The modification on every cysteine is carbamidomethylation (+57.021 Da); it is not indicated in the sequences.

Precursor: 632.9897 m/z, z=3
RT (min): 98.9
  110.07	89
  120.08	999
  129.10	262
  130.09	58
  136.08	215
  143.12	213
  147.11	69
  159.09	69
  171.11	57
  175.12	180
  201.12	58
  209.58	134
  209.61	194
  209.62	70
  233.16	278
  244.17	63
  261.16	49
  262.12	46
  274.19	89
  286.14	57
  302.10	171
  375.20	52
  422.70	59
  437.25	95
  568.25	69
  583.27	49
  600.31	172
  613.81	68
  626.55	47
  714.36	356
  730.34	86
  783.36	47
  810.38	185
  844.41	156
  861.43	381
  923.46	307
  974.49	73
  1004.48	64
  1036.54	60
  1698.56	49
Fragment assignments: 175.12: y(1), 274.19: y(2), 437.25: y(3), 600.31: y(4), 714.36: y(5), 861.43: y(6), 568.25: b(5), 810.38: b(7), 923.46: b(8), 1036.54: b(9), 844.41: y(6)-NH3, 422.70: y(6)-NH3^2, 233.16: int. LF-CO, 261.16: int. LF, 262.12: int. FN, 375.20: int. LFN, 110.07: imm(H), 120.08: imm(F), 136.08: imm(Y)
Potential peptides: {"SQSHQLELLFNYYVR": "99%"}
Modified residues: none
Elemental formula: C87H129N23O25
Mass error: -3.0 ppm
Share of listed intensity explained: 66%
Cleavages seen: 9 of 14
Order not fixed by the main ion series: S1-Q5, L6-E7

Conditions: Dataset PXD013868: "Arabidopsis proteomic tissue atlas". Sample from Arabidopsis thaliana. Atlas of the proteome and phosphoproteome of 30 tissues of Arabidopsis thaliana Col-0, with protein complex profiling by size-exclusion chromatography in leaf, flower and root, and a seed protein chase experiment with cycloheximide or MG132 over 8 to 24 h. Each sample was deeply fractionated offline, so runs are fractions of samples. Proteins were subjected to digestion with trypsin. Instrument: Q Exactive HF; fragmentation: HCD.